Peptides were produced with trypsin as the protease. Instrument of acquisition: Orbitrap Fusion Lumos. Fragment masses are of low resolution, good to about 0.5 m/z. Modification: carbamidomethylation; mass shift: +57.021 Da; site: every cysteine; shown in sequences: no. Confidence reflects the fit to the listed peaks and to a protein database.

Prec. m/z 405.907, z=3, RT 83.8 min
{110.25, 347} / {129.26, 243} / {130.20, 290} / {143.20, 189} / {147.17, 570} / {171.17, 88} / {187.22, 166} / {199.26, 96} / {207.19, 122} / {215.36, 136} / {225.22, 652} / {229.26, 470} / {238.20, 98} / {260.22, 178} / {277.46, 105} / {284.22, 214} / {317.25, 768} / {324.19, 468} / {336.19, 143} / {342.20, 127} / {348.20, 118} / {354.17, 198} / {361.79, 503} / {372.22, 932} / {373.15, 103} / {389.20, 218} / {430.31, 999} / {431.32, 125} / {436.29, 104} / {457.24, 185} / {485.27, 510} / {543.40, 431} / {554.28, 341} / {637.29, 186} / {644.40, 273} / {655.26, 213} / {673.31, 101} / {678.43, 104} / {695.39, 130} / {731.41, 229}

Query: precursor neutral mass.
Result 1214.699 Da; calc: (m/z − 1.00728) × 3.

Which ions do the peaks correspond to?
147.17 [y1], 260.22 [y2], 317.25 [y3], 430.31 [y4], 543.40 [y5], 644.40 [y6], 731.41 [y7], 225.22 [b2], 372.22 [b3], 485.27 [b4], 673.31 [b6], 354.17 [b3-H2O], 554.28 [b5-H2O], 457.24 [a4], 373.15 [b3 iso1], 431.32 [y4 iso1]

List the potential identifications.
  HSFISTLLGIK: 99%

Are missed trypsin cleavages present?
Missed sites: 0.